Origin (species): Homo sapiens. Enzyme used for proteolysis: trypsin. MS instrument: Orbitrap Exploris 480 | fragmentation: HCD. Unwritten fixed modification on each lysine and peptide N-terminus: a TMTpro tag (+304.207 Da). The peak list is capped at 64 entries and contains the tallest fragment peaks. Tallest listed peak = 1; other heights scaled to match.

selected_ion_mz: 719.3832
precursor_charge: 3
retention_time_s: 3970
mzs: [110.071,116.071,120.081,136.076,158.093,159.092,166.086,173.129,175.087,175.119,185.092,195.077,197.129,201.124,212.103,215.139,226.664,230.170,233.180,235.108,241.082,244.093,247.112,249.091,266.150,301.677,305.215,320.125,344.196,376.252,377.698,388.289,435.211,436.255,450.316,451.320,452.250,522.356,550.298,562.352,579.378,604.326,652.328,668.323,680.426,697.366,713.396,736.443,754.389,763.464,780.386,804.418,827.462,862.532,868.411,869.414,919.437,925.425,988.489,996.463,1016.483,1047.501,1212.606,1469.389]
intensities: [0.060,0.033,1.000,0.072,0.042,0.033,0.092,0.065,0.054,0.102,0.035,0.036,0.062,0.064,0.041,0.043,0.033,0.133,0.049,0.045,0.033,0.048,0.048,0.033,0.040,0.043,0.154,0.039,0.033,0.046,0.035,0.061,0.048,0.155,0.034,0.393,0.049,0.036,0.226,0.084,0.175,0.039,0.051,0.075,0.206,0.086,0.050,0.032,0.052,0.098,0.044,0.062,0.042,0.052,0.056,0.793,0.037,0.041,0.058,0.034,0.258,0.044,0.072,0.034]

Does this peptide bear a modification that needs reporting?
Yes. Modification(s): oxidation on M10.

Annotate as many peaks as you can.
451.320 is y1 +K, 579.378 is y2 +Q, 680.426 is y3 +T, 827.462 is y4 +M(+15.99), 436.255 is b1 +M, 550.298 is b2 +N, 697.366 is b3 +F, 754.389 is b4 +G, 869.414 is b5 +D, 1016.483 is b6 +F, 562.352 is y2-NH3, 763.464 is y4-CH4SO, 862.532 is y5-CH4SO, 1212.606 is b8-H2O, 988.489 is a6, 173.129 is internal TV-CO, 197.129 is internal LT-H2O, 201.124 is internal TV, 215.139 is internal LT, 247.112 is internal VM(+15.99), 249.091 is internal M(+15.99)T, 320.125 is internal FGD, 120.081 is immonium F, 305.215 is cleaved tag

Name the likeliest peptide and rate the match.
MNFGDFLTVM(+15.99)TQK
P(correct): 0.99

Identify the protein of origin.
Centrin-2 (CETN2, P41208), residues 84 to 96.

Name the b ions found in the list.
b1, b2, b3, b4, b5 and b6.

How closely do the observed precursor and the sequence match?
We calculate m/z 719.3840, so the error is -1.2 ppm.

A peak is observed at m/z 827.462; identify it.
The peak at m/z 827.462 is y4: the last 4 residues (MTQK), charge 1+.